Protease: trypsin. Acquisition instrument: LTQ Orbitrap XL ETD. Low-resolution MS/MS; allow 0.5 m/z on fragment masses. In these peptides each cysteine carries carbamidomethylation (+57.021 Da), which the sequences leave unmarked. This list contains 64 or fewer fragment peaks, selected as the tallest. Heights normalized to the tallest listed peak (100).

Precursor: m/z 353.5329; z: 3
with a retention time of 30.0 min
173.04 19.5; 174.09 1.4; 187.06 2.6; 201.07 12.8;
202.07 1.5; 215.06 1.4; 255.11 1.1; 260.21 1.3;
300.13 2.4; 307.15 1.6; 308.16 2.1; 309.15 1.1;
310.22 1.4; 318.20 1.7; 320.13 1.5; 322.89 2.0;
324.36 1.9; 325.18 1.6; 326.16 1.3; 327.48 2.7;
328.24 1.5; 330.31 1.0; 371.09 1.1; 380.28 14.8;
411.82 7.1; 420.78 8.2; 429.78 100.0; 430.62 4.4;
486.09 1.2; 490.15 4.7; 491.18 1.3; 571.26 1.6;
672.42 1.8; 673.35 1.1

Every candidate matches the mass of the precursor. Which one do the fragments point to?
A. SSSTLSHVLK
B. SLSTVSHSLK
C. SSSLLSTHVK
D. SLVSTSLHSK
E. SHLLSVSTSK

Which one? D, SLVSTSLHSK. Matched fragment ions of the b and y series: 2 for A, 6 for B, 2 for C, 8 for D and 1 for E.

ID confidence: 99%
Assignments:
380.28 → y7++
429.78 → y8++
201.07 → b2
300.13 → b3
420.78 → y8-H2O++
173.04 → a2